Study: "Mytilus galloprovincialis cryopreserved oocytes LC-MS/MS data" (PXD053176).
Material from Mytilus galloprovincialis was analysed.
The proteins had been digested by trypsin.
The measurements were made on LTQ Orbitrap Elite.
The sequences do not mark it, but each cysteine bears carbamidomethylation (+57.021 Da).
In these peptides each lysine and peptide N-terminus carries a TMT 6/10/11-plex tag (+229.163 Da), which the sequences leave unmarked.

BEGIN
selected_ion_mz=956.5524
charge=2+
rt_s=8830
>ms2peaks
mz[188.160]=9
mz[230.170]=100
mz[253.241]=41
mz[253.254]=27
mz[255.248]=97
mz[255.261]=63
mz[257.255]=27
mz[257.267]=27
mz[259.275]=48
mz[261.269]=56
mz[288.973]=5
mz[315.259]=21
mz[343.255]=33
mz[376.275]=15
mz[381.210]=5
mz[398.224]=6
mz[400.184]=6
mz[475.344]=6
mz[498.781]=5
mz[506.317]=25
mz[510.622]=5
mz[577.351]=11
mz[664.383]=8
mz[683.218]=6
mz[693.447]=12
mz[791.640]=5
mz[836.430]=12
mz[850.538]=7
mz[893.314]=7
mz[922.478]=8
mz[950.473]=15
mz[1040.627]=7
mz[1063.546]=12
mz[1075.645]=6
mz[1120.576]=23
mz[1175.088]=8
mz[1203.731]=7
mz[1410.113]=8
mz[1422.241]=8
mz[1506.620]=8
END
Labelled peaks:
376.275  y1
475.344  y2
693.447  y4
343.255  b1
506.317  b2
577.351  b3
664.383  b4
836.430  b6
950.473  b7
1063.546  b8
1120.576  b9
315.259  a1
922.478  a7
400.184  internal GDNL
230.170  whole tag
Putative peptide: LYASGDNLGVAFVK 99%
Mods: only the fixed ones
Monoisotopic mass: 1911.0871 Da
Precursor mass error: +1.6 ppm
Share of listed intensity explained: 38%
Cleavages seen: 11 of 13
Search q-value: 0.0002
Measured neutral mass: 1911.090 Da
Order not fixed by the main ion series: G5-D6, A11-F12